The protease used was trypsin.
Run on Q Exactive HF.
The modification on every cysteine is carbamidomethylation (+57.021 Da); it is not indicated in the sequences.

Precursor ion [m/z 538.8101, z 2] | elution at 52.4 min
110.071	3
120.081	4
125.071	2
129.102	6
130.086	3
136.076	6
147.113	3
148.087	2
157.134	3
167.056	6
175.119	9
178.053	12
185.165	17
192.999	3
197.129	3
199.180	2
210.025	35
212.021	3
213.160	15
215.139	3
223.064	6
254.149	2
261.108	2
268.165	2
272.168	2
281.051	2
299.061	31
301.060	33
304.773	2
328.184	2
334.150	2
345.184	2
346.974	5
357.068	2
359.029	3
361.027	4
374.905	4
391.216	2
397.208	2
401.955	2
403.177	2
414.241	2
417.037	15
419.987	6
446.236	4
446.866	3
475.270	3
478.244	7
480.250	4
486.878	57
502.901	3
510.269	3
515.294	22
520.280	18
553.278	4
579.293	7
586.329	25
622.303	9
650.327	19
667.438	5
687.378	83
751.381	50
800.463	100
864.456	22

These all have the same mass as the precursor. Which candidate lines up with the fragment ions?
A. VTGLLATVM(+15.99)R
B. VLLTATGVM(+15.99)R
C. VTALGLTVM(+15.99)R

(B)

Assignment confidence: 0.99
Fragment ions:
175.119 y1
185.165 a2
213.160 b2
478.244 y4
515.294 y5-64
579.293 y5
586.329 y6-64
650.327 y6
687.378 y7-64
751.381 y7
800.463 y8-64
864.456 y8